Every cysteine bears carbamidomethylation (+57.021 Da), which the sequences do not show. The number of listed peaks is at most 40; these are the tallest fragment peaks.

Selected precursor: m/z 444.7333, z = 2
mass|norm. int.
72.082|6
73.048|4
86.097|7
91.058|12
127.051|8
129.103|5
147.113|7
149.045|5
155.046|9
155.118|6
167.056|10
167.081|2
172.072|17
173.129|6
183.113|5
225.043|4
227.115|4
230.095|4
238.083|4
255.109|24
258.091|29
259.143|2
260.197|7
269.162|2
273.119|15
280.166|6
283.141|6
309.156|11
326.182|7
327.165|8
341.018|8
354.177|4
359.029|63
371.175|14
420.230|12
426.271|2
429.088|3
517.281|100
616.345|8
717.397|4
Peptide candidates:
  GNTVPCIK	firm
PTMs: only the fixed ones; Cleavages seen: 6 of 7; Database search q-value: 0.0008; Precursor neutral mass: 887.452 Da; Residues the ladder does not order: G1-N2
Fragment assignments:
72.082,Imm-V
86.097,Imm-L/I
129.103,y1-H2O
147.113,y1
155.046,b2-NH3
172.072,b2
230.095,int(PC-CO)
255.109,b3-H2O
258.091,int(PC)
259.143,y4++
260.197,y2
273.119,b3
354.177,b4-H2O
371.175,int(PCI)
420.230,y3
517.281,y4
616.345,y5
717.397,y6

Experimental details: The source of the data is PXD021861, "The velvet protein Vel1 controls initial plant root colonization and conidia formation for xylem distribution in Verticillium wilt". Organism(s): Verticillium dahliae JR2. Recorded for this sample: strain: JR2; material: mycelium; medium: potato dextrose medium; time: 72 h growth; extract: GFP-Trap affinity pull-down. The digest was prepared with trypsin. MS/MS acquired on Q Exactive HF. Where isotope peaks gave a fragment's charge, it was converted to its singly charged m/z.